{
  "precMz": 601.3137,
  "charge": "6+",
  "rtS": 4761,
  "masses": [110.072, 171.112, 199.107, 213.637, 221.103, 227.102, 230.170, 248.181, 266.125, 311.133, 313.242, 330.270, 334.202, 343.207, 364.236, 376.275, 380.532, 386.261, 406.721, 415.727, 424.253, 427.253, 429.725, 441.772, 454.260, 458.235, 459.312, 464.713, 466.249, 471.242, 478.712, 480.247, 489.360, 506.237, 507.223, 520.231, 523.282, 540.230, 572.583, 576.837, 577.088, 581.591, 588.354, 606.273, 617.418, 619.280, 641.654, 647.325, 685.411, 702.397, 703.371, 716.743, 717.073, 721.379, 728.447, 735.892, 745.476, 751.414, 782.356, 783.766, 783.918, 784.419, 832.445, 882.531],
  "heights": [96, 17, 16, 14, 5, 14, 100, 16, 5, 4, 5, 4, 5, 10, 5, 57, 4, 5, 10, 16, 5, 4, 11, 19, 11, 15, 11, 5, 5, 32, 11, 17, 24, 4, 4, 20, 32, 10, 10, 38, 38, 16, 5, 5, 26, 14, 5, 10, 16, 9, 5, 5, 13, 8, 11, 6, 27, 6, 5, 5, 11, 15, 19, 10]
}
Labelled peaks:
- 110.072: H immonium
- 171.112: int PT-CO
- 199.107: int PT
- 227.102: int PE
- 230.170: cleaved tag
- 266.125: int HQ
- 311.133: b3^2+
- 376.275: y1
- 429.725: b6-H3PO4^2+
- 441.772: y5^2+
- 454.260: b2
- 459.312: int TK(tmt)
- 478.712: b6^2+
- 480.247: b7-H3PO4^2+
- 489.360: y2
- 520.231: b7-H2O^2+
- 523.282: b3-H3PO4
- 540.230: int PPTED
- 588.354: int ETK(tmt)
- 617.418: y3
- 619.280: b9-H2O^2+
- 647.325: b13^3+
- 685.411: int PETK(tmt)
- 721.379: b5-H3PO4
- 728.447: y4-NH3
- 745.476: y4
- 783.918: y11^2+
- 784.419: y11^2+ 13C
- 832.445: y12^2+
- 882.531: y5
Candidate peptides:
1. (tmt)-SHS(ph)PTHTPTPETK(tmt)PPTEDELHQQIK(tmt): 95%
Formula: C146[13C]12H252N38[15N]3O52P | Mass error: -0.0 ppm | Backbone bonds with an ion: 10 of 24 | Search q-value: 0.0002 | Source protein: Regulator of G-protein signaling 7 (Rgs7, O54829) | Order taken from the database: S1-H2, P4-H6, T7-K13, P15-L20

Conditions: The biological material was derived from Mus musculus. Enzyme: trypsin. Ions fragmented via HCD.